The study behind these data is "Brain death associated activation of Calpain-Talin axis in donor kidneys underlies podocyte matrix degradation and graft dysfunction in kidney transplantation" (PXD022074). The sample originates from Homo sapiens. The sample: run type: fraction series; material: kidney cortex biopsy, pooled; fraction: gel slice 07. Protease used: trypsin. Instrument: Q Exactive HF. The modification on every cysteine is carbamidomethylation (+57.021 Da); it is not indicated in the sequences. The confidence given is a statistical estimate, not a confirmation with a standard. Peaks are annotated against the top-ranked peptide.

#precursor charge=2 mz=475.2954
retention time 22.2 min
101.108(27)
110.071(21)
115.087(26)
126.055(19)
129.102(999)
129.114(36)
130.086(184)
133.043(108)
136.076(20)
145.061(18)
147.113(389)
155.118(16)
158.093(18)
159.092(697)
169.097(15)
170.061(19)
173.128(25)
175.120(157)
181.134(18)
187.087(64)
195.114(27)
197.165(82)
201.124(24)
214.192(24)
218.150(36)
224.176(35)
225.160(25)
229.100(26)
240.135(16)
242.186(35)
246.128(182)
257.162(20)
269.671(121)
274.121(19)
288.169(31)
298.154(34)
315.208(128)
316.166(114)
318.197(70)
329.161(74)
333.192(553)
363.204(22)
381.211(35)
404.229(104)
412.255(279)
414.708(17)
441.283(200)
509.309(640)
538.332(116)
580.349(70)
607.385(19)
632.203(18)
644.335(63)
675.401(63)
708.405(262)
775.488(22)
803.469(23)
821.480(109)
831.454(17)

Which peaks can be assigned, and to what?
y1 (147.113), y2 (218.150), y3 (315.208), y4 (412.255), y5 (509.309), y6 (580.349), y8 (708.405), y9 (821.480), b2 (242.186), b5 (441.283), b6 (538.332), b6++ (269.671), b7++ (318.197), b9 (803.469), y1-H2O (129.102), y1-NH3 (130.086), y2-NH3 (201.124), b2-H2O (224.176), b2-NH3 (225.160), a1 (101.108), a2 (214.192), AP internal (169.097), PP internal (195.114), AAP internal (240.135), APPP internal (363.204)

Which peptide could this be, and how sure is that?
KLGAAPPPAK
Assignment confidence: 99%

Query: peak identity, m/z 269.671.
m/z 269.671 is identified as b6++, representing the first 6 residues (KLGAAP), charge 2+.

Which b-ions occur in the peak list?
b2, b5, b6, b7 and b9.